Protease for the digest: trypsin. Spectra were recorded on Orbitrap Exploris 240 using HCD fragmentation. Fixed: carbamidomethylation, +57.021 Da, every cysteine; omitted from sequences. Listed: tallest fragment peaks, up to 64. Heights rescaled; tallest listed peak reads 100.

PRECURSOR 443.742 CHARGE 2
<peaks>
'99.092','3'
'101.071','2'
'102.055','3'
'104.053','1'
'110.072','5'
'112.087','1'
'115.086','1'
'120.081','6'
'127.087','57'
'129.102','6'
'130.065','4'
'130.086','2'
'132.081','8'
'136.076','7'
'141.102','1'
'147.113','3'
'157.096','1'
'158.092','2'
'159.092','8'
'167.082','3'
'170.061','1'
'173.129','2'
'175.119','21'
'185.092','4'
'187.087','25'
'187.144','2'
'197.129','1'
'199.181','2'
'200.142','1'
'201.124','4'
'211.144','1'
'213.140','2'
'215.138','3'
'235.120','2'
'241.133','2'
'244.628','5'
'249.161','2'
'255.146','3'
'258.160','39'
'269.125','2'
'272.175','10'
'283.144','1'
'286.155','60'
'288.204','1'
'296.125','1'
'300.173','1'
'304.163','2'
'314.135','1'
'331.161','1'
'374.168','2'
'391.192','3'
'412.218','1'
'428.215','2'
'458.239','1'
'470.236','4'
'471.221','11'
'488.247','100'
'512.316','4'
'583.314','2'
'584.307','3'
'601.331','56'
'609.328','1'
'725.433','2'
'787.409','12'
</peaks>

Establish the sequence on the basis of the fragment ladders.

Precursor m/z = 443.742, charge = 2+, neutral mass = 885.469 Da.

Take water plus a proton (19.018) as the start and read the y series from the C-terminus:
y1 175.119: +156.101 = R
y2 304.163: +129.044 = E
y3 391.192: +87.029 = S
y4 488.247: +97.055 = P
y5 601.331: +113.084 = L/I
y6 787.409: +186.078 = W
Remainder from the last y ion to MH+: 99.07 = V

The peptide in the match is VWIPSER, at 885.471 Da by calculation. Telling L from I takes more than these masses.

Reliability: almost certain
Peaks accounted for:
- imm E, 102.055
- imm R-NH3, 112.087
- int PS-CO, 157.096
- y1-NH3, 158.092
- imm W, 159.092
- int PS-H2O, 167.082
- y1, 175.119
- int PS, 185.092
- int IP, 211.144
- y4^2+, 244.628
- a2, 258.160
- int WI-CO, 272.175
- b2, 286.155
- int PSE-H2O, 296.125
- int WI, 300.173
- y2, 304.163
- int PSE, 314.135
- y3-NH3, 374.168
- y3, 391.192
- y4-H2O, 470.236
- y4-NH3, 471.221
- y4, 488.247
- y5-NH3, 584.307
- y5, 601.331
- y6, 787.409